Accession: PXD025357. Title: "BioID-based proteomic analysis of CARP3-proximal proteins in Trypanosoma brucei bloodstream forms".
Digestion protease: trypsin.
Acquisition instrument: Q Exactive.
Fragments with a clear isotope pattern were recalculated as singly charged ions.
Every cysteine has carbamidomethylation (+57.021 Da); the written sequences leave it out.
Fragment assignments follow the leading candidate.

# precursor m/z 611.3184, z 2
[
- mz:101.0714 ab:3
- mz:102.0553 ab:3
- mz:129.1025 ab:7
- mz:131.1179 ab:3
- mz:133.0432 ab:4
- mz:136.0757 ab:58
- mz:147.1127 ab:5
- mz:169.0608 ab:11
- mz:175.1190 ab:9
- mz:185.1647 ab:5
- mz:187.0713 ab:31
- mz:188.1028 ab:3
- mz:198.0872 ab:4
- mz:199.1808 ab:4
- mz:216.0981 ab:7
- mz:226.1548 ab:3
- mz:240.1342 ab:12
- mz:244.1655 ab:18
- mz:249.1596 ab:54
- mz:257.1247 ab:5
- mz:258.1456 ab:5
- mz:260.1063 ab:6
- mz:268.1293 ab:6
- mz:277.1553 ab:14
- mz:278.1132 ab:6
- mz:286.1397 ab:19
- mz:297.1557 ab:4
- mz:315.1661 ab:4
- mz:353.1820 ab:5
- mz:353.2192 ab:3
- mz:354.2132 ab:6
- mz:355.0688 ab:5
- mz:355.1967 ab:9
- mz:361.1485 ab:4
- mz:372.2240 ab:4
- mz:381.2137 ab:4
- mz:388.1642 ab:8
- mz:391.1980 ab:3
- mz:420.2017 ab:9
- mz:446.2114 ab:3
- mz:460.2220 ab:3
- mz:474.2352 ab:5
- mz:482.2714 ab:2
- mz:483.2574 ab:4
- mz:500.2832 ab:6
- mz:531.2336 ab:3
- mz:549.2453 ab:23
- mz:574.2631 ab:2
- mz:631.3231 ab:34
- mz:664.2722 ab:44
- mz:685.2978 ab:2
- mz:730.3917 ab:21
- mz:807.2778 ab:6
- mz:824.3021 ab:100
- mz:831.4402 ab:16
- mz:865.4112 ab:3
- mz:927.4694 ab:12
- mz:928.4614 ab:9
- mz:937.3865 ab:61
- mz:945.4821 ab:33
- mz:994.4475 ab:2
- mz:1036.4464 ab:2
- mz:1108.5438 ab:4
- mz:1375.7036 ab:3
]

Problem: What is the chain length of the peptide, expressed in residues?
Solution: Peptide length = 10 residues.

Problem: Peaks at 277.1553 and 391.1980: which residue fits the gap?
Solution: Observed difference: 114.0427. Matching residue: asparagine (N). Residue mass: 114.0429.

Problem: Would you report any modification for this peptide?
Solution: No, none to report.

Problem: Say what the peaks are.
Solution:
y1 +K 147.1127
y2 +P 244.1655
y3 +Q 372.2240
y4 +Q 500.2832
y5 +M 631.3231
y6 +V 730.3917
y7 +T 831.4402
y8 +N 945.4821
y9 +Y 1108.5438
b2 +LY 277.1553
b3 +N 391.1980
y1-H2O 129.1025
y2-H2O 226.1548
y3-H2O 354.2132
y3-NH3 355.1967
y4-H2O 482.2714
y4-NH3 483.2574
y8-H2O 927.4694
y8-NH3 928.4614
b4-H2O 474.2352
a2 249.1596
internal NTV-H2O 297.1557
internal NTV 315.1661
internal MQQ 388.1642
internal TVMQ 460.2220
imm Q 101.0714
imm Y 136.0757

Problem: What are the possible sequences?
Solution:
1. LYNTVMQQPK: 99%

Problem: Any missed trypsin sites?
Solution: Missed cleavages: none.

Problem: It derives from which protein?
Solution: Elongation factor 1 gamma, putative (Tb11.01.4750, Q382L7), residues 318 to 327 (not unique: other genes encoding it, 1).